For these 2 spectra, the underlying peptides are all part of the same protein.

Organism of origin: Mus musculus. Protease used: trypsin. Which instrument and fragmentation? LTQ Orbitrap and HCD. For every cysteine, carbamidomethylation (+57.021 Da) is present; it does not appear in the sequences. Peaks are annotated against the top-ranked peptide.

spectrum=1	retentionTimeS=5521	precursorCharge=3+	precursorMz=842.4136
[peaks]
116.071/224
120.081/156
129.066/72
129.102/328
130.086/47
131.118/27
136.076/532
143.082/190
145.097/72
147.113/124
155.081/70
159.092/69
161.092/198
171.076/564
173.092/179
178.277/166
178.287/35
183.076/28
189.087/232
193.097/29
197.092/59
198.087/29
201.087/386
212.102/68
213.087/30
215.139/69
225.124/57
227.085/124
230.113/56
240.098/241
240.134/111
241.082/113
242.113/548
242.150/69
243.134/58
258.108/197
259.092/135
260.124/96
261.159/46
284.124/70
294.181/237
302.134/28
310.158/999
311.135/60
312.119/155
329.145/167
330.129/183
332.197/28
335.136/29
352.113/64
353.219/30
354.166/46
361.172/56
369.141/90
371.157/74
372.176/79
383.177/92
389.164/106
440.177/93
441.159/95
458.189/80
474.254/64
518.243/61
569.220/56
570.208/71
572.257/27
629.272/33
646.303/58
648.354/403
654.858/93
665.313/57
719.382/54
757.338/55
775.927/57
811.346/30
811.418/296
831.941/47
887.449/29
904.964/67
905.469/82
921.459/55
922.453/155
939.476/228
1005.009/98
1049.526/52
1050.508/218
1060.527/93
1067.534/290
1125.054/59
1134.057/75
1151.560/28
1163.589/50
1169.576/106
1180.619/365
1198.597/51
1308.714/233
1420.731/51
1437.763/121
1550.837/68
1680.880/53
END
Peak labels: 120.081 (F immonium), 129.102 (y1-H2O+), 130.086 (y1-NH3+), 136.076 (Y immonium), 145.097 (internal-TA-CO), 147.113 (y1+), 155.081 (internal-TA-H2O), 161.092 (a2+), 171.076 (b2-H2O+), 173.092 (internal-TA), 183.076 (internal-AE-H2O), 189.087 (b2+), 201.087 (internal-AE), 215.139 (internal-EL-CO), 225.124 (internal-EL-H2O), 230.113 (internal-EQ-CO), 240.098 (internal-EQ-H2O), 241.082 (internal-EE-H2O), 242.113 (b3-H2O+), 242.150 (internal-LQ), 243.134 (internal-EL), 258.108 (internal-EQ), 259.092 (internal-EE), 260.124 (b3+), 284.124 (internal-TAE-H2O), 294.181 (y2+), 302.134 (internal-TAE), 311.135 (internal-AEQ-H2O), 312.119 (internal-EAE-H2O), 329.145 (internal-AEQ), 330.129 (internal-EAE), 354.166 (internal-EEL-H2O), 361.172 (a4+), 371.157 (b4-H2O+), 372.176 (internal-EEL), 389.164 (b4+), 458.189 (internal-AEQE), 518.243 (internal-YK(+226.08)), 646.303 (internal-QYK(+226.08)), 648.354 (y3+), 654.858 (y8++), 665.313 (internal-YK(+226.08)F), 719.382 (y9++), 775.927 (y10++), 811.418 (y4+), 904.964 (y12++), 905.469 (y12++ M+1), 922.453 (y5-NH3+), 939.476 (y5+), 1005.009 (y14++), 1050.508 (y6-NH3+), 1060.527 (y15-NH3++), 1067.534 (y6+), 1163.589 (y7-NH3+), 1180.619 (y7+), 1308.714 (y8+), 1420.731 (y9-NH3+), 1437.763 (y9+), 1550.837 (y10+)
Call: STAEQEAEELEKLQQYK(+226.08)FK (confidence 90%)

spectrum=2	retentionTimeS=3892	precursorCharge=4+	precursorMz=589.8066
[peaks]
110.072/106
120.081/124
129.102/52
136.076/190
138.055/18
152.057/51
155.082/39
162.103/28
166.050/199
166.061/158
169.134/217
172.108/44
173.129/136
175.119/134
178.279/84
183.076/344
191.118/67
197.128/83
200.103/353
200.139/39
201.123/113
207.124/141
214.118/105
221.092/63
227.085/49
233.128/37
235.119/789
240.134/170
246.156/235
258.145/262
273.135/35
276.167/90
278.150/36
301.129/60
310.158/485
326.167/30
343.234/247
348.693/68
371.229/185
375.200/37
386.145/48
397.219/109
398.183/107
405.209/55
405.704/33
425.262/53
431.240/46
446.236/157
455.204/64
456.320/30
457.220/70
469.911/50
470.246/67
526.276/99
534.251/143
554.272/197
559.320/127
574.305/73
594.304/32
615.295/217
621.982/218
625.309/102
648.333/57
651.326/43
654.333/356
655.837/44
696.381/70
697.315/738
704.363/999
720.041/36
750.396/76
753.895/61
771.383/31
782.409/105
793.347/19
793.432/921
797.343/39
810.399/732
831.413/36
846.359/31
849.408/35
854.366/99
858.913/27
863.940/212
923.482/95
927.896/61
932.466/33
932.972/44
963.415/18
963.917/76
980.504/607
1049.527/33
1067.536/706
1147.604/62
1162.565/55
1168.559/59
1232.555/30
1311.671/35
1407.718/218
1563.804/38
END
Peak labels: 110.072 (H immonium), 136.076 (Y immonium), 172.108 (a2+), 175.119 (y1+), 183.076 (b2-NH3+), 200.103 (b2+), 246.156 (y2+), 348.693 (y6++), 375.200 (y3+), 397.219 (y7++), 398.183 (internal-PHY), 431.240 (internal-PVPH), 446.236 (y4+), 455.204 (internal-PHYG), 457.220 (internal-HYGV), 469.911 (y10+++), 470.246 (y10+++ M+1), 554.272 (internal-PHYGV), 559.320 (y5+), 574.305 (y8++), 594.304 (internal-PVPHY), 615.295 (internal-PYK(+226.08)), 621.982 (y14+++), 651.326 (internal-PVPHYG), 654.333 (y15+++), 655.837 (y9++), 696.381 (y6+), 704.363 (y10++), 753.895 (y11++), 782.409 (y12++), 793.432 (y7+), 849.408 (internal-PYK(+226.08)PH), 863.940 (y13++), 932.466 (y14++), 932.972 (y14++ M+1), 1147.604 (y8+), 1407.718 (y10+)
Call: AQPVPHYGVPYK(+226.08)PHIAEAR (confidence 90%)

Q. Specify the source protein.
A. Targeting protein for Xklp2 (Tpx2, A2APB8).

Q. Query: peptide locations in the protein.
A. STAEQEAEELEKLQQYKFK (385-403), AQPVPHYGVPYKPHIAEAR (512-530).

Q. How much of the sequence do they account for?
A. Covered residues: 38/745 (5%).